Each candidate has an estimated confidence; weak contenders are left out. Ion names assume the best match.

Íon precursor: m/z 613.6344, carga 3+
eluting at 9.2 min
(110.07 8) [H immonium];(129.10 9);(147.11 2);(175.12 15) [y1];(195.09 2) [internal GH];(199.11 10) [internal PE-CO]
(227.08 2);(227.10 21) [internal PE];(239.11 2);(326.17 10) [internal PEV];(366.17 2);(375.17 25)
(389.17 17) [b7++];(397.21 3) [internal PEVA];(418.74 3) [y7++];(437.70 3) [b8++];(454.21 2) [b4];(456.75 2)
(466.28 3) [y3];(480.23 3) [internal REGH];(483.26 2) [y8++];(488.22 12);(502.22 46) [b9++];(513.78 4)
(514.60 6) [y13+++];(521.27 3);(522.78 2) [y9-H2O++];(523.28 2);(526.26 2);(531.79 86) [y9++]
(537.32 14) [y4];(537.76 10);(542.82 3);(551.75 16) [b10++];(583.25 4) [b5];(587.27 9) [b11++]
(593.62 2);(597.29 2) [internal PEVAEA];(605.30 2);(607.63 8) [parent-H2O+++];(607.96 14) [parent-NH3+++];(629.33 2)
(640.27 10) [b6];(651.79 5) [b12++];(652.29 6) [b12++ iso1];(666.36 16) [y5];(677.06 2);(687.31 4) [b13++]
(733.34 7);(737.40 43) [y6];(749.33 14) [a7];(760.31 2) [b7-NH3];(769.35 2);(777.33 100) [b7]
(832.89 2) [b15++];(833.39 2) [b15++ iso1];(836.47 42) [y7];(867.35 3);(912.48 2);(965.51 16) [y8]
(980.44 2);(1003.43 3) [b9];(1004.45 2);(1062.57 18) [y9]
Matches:
* (-17.03)-QADREGHPEVAEAYKR (confident)
PTMs: cyclisation to pyroglutamate on the N-terminus
Theoretical neutral mass: 1837.8707 Da
Error: +5.8 ppm
Intensity explained: 85%
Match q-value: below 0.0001
Residues the ladder does not order: Q1-D3, Y14-K15

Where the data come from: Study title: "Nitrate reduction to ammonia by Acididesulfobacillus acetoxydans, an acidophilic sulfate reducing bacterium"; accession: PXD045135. The analysed material came from Acididesulfobacillus acetoxydans. The sample was digested using trypsin. Mass spectrometer: Orbitrap Exploris 480. Fragmentation method: HCD.